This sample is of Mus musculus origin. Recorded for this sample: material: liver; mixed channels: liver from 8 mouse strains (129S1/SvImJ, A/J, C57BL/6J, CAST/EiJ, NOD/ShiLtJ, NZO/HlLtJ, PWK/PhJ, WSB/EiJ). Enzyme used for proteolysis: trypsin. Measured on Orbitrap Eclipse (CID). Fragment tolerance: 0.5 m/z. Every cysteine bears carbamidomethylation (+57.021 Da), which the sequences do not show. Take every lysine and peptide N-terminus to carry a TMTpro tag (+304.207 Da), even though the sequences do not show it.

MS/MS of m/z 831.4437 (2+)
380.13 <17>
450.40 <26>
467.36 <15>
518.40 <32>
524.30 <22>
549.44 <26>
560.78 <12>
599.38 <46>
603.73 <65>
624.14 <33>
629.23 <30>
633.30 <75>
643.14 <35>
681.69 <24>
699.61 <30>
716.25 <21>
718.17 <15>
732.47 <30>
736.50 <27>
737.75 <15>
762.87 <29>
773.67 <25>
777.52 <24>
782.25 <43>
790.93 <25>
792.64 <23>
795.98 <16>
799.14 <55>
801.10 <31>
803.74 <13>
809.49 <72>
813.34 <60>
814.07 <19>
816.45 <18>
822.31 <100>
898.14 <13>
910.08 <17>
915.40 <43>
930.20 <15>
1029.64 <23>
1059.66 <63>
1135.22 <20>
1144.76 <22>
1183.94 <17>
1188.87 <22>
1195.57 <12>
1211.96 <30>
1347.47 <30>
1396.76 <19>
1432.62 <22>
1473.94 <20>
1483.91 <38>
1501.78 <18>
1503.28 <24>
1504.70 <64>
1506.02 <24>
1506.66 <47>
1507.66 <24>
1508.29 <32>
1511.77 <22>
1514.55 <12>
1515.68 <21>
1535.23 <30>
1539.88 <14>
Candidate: GLGAPLTDDQQSR
Confidence: good
PTMs: only the fixed ones; Bond coverage: 3 of 12; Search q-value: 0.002; Taxon: Mus musculus; Observed mass: 1660.873 Da; Residues whose order the peaks leave open: G1-A4, P5-D8, Q10-R13
Fragment ions: y4 (518.40), b4 (603.73), y5 (633.30), prec-H2O^2 (822.31), b8 (1029.64), y9 (1059.66), b9 (1144.76)